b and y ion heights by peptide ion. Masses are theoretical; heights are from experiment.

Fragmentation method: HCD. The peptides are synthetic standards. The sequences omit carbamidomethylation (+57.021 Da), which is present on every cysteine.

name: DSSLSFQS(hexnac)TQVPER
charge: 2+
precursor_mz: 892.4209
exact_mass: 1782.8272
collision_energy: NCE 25
mz_values: [175.119, 290.098, 401.214, 403.182, 490.214, 500.283, 628.341, 637.283, 729.389, 765.341, 791.391, 1019.500, 1147.559, 1294.627, 1381.659, 1581.776]
intensity_values: [4, 11, 89, 5, 10, 15, 8, 2, 7, 8, 39, 8, 7, 5, 6, 100]
ion: ["y1+", "b3+", "y3+", "b4+", "b5+", "y4+", "y5+", "b6+", "y6+", "b7+", "y12++", "y7+", "y8+", "y9+", "y10+", "y12+"]

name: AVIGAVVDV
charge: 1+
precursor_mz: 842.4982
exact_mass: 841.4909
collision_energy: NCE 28
mz_values: [171.113, 233.113, 284.197, 332.182, 341.218, 412.255, 431.250, 502.287, 511.324, 559.309, 610.392, 672.393, 725.419]
intensity_values: [8, 6, 6, 8, 37, 100, 4, 1, 92, 2, 16, 7, 10]
ion: ["b2+", "y2+", "b3+", "y3+", "b4+", "b5+", "y4+", "y5+", "b6+", "y6+", "b7+", "y7+", "b8+"]

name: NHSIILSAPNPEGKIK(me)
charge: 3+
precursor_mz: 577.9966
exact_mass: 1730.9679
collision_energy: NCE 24
mz_values: [161.128, 252.109, 339.141, 339.700, 343.216, 383.216, 418.735, 448.764, 452.225, 459.329, 467.261, 484.282, 527.798, 565.309, 584.340, 588.372, 640.882, 678.393, 685.424, 697.424, 740.940, 765.425, 786.431, 799.467, 836.462, 896.520, 967.557, 1047.558, 1054.589]
intensity_values: [2, 18, 4, 3, 14, 6, 2, 100, 6, 3, 2, 10, 4, 15, 5, 6, 8, 12, 39, 7, 39, 11, 2, 7, 21, 39, 2, 3, 4]
ion: ["y1+", "b2+", "b3+", "b6++", "y6++", "b7++", "b8++", "y8++", "b4+", "y4+", "b9++", "y9++", "y10++", "b5+", "y11++", "y5+", "y12++", "b6+", "y6+", "y13++", "y14++", "b7+", "b15++", "y7+", "b8+", "y8+", "y9+", "b10+", "y10+"]

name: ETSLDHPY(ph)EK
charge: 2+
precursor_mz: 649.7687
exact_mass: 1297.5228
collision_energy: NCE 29
mz_values: [147.113, 231.098, 377.152, 491.208, 519.185, 534.724, 585.247, 616.238, 683.299, 753.297, 868.324, 981.408, 1068.440, 1152.425]
intensity_values: [14, 6, 5, 11, 4, 35, 35, 100, 18, 42, 30, 11, 31, 12]
ion: ["y1+", "b2+", "y5++", "y7++", "y3+", "y8++", "y9++", "y4+", "b6+", "y5+", "y6+", "y7+", "y8+", "b9+"]

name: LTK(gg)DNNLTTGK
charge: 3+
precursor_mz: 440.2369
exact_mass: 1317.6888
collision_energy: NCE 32
mz_values: [147.113, 204.134, 215.139, 305.182, 406.230, 457.277, 519.314, 572.304, 603.310, 633.357, 686.347, 800.390, 862.427]
intensity_values: [35, 58, 13, 50, 100, 4, 18, 8, 7, 4, 7, 10, 9]
ion: ["y1+", "y2+", "b2+", "y3+", "y4+", "b3+", "y5+", "b4+", "y10++", "y6+", "b5+", "b6+", "y8+"]

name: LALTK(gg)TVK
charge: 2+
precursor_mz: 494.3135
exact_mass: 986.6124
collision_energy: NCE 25
mz_values: [147.113, 185.128, 246.181, 298.213, 347.229, 399.260, 402.253, 437.771, 589.367, 641.398, 690.414, 742.446, 803.499, 841.514, 874.536]
intensity_values: [8, 54, 3, 9, 7, 3, 47, 11, 18, 3, 55, 2, 100, 4, 38]
ion: ["y1+", "b2+", "y2+", "b3+", "y3+", "b4+", "y6++", "y7++", "y4+", "b5+", "y5+", "b6+", "y6+", "b7+", "y7+"]

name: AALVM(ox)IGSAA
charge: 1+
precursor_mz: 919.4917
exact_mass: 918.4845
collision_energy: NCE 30
mz_values: [256.166, 355.234, 418.230, 502.269, 565.265, 615.353, 672.375, 759.407, 830.444]
intensity_values: [62, 46, 17, 100, 24, 30, 9, 10, 7]
ion: ["b3+", "b4+", "y5+", "b5+", "y6+", "b6+", "b7+", "b8+", "b9+"]

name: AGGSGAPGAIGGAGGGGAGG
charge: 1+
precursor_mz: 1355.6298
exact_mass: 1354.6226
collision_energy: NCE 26
mz_values: [401.178, 432.184, 498.231, 503.221, 555.252, 560.242, 617.264, 626.289, 730.348, 739.373, 796.395, 801.385, 853.416, 858.406, 924.453, 955.459, 981.475, 1026.496, 1038.496, 1083.518, 1095.518, 1152.539, 1170.550, 1223.576, 1227.571, 1280.598]
intensity_values: [3, 1, 1, 1, 1, 3, 19, 7, 13, 20, 6, 4, 5, 1, 11, 100, 5, 6, 5, 5, 4, 3, 1, 10, 5, 4]
ion: ["b6+", "y7+", "b7+", "y8+", "b8+", "y9+", "y10+", "b9+", "y11+", "b10+", "b11+", "y12+", "b12+", "y13+", "b13+", "y14+", "b14+", "y15+", "b15+", "y16+", "b16+", "b17+", "y17+", "b18+", "y18+", "b19+"]